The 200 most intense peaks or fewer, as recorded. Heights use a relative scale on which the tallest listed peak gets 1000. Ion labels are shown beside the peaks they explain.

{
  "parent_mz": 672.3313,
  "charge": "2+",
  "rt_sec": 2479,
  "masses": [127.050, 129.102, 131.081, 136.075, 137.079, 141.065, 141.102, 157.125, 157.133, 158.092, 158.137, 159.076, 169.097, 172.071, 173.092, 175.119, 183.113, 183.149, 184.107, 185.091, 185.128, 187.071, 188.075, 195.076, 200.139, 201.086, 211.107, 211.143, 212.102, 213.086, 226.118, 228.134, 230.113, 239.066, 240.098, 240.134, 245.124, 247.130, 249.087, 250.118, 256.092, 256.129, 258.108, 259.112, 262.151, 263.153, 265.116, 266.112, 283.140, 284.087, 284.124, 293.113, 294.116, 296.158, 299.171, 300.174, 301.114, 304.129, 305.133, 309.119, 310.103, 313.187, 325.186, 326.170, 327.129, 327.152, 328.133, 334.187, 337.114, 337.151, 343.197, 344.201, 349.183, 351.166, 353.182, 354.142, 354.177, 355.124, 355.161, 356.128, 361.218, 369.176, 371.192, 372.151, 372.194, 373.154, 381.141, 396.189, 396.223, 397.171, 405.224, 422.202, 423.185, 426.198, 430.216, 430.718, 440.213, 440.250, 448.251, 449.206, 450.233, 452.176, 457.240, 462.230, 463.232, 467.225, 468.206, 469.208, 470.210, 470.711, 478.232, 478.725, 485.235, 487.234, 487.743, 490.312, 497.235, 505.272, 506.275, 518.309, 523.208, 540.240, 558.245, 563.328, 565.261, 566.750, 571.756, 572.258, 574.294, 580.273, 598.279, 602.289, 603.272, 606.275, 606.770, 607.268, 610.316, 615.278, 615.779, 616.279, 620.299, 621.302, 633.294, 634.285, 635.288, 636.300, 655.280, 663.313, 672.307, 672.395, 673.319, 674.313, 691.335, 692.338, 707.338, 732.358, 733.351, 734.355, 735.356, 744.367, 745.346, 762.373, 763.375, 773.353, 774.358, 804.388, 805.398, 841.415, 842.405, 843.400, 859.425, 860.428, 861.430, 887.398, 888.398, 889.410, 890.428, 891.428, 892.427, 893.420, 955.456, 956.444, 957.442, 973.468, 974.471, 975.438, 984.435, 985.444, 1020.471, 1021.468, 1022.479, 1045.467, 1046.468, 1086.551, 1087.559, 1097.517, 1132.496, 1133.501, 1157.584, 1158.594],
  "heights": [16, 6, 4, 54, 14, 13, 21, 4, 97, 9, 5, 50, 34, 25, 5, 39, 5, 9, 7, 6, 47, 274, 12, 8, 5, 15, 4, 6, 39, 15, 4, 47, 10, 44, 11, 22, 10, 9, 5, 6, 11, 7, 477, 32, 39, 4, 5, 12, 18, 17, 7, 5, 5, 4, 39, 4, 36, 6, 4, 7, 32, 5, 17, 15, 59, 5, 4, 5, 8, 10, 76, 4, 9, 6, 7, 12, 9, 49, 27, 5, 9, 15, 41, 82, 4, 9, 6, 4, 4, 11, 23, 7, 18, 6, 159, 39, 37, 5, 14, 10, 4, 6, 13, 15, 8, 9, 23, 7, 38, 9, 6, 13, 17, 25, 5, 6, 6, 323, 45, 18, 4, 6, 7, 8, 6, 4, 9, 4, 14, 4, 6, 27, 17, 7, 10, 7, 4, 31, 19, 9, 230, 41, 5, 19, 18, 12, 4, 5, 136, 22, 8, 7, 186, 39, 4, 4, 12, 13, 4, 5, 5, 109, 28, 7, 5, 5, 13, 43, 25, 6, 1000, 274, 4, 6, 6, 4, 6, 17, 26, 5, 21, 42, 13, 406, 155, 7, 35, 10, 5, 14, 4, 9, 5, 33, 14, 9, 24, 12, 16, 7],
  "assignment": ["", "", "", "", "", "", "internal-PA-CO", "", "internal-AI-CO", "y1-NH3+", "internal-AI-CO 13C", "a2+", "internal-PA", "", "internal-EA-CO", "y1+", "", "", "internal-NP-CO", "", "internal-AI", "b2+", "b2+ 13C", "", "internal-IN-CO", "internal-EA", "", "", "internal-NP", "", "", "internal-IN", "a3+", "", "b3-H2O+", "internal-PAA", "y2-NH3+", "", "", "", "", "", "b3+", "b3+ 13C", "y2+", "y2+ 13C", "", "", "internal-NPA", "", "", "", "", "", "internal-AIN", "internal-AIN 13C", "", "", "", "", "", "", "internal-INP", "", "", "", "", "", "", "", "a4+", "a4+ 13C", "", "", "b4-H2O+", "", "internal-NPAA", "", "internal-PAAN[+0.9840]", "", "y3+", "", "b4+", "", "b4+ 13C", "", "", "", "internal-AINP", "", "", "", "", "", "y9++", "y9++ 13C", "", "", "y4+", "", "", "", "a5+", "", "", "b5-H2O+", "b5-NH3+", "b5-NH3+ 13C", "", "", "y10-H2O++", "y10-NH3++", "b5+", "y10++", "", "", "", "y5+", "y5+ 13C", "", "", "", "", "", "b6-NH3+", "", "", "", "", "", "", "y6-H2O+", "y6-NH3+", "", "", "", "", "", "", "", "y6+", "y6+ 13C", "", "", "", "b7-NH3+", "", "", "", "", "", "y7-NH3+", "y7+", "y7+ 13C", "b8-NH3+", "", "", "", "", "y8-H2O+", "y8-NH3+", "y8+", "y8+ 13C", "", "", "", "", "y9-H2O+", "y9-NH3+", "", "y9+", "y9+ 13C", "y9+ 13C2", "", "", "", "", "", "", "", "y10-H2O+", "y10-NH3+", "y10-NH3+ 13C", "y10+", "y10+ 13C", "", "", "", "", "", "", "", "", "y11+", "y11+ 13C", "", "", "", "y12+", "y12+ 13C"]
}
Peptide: GEAINPAAN[+0.9840]GSVSR
Confidence: 99%
Mods: deamidation on N9 | Precursor mass error: +0.3 ppm | Matched intensity: 76% | Bond coverage: 12 of 13 | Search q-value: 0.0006 | Order not fixed by the main ion series: G1-E2

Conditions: The specimen is from Marchantia polymorpha. Digestion was done with trypsin. Instrument: Orbitrap Exploris 480; fragmentation: HCD.